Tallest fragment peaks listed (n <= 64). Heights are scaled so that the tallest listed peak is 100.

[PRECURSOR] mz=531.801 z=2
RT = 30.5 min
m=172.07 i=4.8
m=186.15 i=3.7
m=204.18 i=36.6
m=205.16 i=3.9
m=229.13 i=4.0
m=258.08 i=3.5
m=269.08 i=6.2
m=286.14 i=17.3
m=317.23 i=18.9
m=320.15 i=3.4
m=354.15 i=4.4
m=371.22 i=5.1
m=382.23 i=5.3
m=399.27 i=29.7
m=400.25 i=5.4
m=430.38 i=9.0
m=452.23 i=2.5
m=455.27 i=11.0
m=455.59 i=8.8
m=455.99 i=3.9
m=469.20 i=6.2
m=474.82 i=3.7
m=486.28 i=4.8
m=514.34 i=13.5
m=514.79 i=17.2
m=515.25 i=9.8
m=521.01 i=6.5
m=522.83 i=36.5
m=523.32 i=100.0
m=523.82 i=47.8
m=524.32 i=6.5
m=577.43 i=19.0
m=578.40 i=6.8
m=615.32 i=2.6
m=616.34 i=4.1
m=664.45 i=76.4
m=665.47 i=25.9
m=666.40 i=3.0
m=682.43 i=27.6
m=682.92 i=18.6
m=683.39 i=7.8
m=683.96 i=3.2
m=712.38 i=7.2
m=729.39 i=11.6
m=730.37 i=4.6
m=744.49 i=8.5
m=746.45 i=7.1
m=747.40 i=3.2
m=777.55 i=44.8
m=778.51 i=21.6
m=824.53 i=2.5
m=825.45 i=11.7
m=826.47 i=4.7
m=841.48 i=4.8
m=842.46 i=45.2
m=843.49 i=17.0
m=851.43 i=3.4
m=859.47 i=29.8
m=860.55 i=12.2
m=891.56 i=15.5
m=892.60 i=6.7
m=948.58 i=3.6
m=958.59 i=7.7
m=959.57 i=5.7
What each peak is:
y2	204.18
y3	317.23
y4	430.38
y5	577.43
y6	664.45
y7	777.55
y8	891.56
y9	948.58
y9^2+	474.82
b2	172.07
b3	286.14
b4	399.27
b5	486.28
b7	746.45
b8	859.47
y2-H2O	186.15
b3-NH3	269.08
b4-NH3	382.23
b5-NH3	469.20
b6-H2O	615.32
b6-NH3	616.34
b7-NH3	729.39
b8-H2O	841.48
b8-NH3	842.46
a3	258.08
a4	371.22
prec-H2O^2+	522.83
b4 M+1	400.25
y5 M+1	578.40
y6 M+1	665.47
b7-NH3 M+1	730.37
b7 M+1	747.40
y7 M+1	778.51
b8-NH3 M+1	843.49
b8 M+1	860.55
y8 M+1	892.60
ID: NGNLSFLIGK, 99%
Modifications: none
Elemental formula: C48H79N13O14
Theoretical neutral mass: 1061.5869 Da
Share of listed intensity explained: 61%
Bond coverage: 8 of 9
Protein match: Large ribosomal subunit protein uL1 (rplA, B7GNJ5)
Position in protein: 168-177
Taxon: Bifidobacterium longum
Observed mass: 1061.587 Da

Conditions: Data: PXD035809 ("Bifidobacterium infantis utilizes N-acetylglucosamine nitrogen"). The study covers Bifidobacterium longum subsp. infantis and Bifidobacterium longum subsp. infantis ATCC 15697 = JCM 1222 = DSM 20088. Sample details: strain: ATCC 15697 (UMA 272); material: cells; medium: modified MRS with L-cysteine 0.03% only; time: mid-exponential phase. The enzyme used for digestion was trypsin. These spectra were measured on Orbitrap Fusion. Fragment tolerance: 0.5 m/z.